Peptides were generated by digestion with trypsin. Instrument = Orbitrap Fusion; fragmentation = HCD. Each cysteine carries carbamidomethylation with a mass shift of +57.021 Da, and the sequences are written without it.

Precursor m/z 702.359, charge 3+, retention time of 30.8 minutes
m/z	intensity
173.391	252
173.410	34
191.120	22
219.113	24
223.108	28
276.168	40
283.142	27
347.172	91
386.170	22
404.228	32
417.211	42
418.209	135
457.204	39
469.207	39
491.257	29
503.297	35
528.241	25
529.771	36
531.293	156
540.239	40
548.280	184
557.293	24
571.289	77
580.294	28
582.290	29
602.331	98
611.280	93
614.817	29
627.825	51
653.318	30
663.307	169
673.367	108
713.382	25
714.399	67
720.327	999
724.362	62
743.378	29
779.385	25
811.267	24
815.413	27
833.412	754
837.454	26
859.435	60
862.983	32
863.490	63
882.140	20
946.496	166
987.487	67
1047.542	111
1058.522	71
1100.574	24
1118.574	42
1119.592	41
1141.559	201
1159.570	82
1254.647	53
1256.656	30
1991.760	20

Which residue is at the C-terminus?
That is arginine (R).

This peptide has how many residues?
Residue count: 21.

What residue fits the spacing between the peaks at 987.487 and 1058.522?
That is a gap of 71.035, so it matches alanine (A) (residue mass 71.037).

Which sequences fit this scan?
#1 FAQAIAAGEQATIIGDGSQTR - 99%

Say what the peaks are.
191.120 = a2; 219.113 = b2; 276.168 = y2; 347.172 = b3; 386.170 = int AGEQ; 404.228 = y3; 417.211 = y8 2+; 418.209 = b4; 491.257 = y4; 503.297 = a5; 531.293 = b5; 548.280 = y5; 602.331 = b6; 614.817 = y12-H2O 2+; 663.307 = y6; 673.367 = b7; 720.327 = y7; 743.378 = y15-H2O 2+; 779.385 = y16-NH3 2+; 833.412 = y8; 859.435 = b9; 946.496 = y9; 987.487 = b10; 1047.542 = y10; 1058.522 = b11; 1100.574 = y11-H2O; 1118.574 = y11; 1141.559 = b12-H2O; 1159.570 = b12; 1254.647 = b13-H2O

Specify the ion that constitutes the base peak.
It is y7 at m/z 720.327: the last 7 residues (GDGSQTR), charge 1+.

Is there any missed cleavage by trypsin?
None present.

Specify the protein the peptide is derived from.
UDP-glucose 4-epimerase (FEAC_00870, A0A0D8FY00), residues 198 to 218.